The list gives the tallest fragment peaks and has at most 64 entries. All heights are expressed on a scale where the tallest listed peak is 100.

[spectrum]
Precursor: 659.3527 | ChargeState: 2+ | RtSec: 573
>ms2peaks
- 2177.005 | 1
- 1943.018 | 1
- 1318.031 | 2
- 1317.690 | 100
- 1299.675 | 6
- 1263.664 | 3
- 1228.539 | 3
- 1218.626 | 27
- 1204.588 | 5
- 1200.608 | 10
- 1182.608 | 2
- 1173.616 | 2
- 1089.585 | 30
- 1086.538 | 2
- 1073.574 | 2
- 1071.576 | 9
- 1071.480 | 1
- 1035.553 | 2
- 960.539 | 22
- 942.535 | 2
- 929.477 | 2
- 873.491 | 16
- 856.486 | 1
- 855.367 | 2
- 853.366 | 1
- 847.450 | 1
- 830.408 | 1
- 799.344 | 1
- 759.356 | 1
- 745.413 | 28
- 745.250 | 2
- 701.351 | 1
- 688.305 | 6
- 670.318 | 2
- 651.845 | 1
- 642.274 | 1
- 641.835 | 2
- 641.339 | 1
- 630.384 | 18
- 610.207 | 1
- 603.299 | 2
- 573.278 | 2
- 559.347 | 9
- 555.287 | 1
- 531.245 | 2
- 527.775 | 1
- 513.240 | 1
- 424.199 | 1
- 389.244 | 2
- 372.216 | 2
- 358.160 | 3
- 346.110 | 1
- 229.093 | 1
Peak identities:
389.244: y3
559.347: y5
630.384: y6
745.413: y7
873.491: y8
960.539: y9
1089.585: y10
1218.626: y11
358.160: b3
573.278: b5
688.305: b6
759.356: b7
372.216: y3-NH3
856.486: y8-NH3
942.535: y9-H2O
1071.576: y10-H2O
1200.608: y11-H2O
555.287: b5-H2O
799.344: b8-NH3
1317.690: parent
Rank 1: VEESKDAGIRTL
Est. probability: 99%
Other candidates: none
Elemental formula: C55H96N16O21
Calculated mass: 1316.6936 Da
Mass error: -2.1 ppm
Share of listed intensity explained: 82%
From protein: Synaptosomal-associated protein 25 (Snap25, P60879)
Location: 36-47
Protein's organism: Mus musculus

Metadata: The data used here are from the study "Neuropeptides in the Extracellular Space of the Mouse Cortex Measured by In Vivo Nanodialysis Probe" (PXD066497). The biological material was derived from Mus musculus. The peptides were analyzed without enzymatic digestion. The instrument was timsTOF Pro.